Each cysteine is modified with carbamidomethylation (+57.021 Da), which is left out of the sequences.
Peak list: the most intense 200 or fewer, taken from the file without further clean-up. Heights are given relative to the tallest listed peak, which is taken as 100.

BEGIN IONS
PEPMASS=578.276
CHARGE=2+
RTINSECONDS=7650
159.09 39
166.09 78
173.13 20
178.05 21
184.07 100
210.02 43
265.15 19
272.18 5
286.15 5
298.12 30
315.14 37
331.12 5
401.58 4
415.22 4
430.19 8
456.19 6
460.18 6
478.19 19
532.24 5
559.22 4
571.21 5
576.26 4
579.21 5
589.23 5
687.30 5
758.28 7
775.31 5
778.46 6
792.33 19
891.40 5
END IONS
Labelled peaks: y1 166.09 | y2 265.15 | b2 315.14 | b4 576.26 | b6 792.33 | b7 891.40 | b2-NH3 298.12 | b4-NH3 559.22 | b6-NH3 775.31 | internal NTD 331.12 | internal NTDV 430.19 | internal FNTD 478.19 | W immonium 159.09
Best candidate: WQFNTDVVF
Chance of being right: 99%
Modifications: none
Theoretical neutral mass: 1154.5397 Da
Bonds covered: 5 of 8
Protein's organism: Salmo salar
Measured neutral mass: 1154.537 Da

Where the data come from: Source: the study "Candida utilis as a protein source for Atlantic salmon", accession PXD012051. The material is from Salmo salar. Recorded for this sample: material: blood plasma. Proteins were cut into peptides with trypsin. Spectrometer: Q Exactive.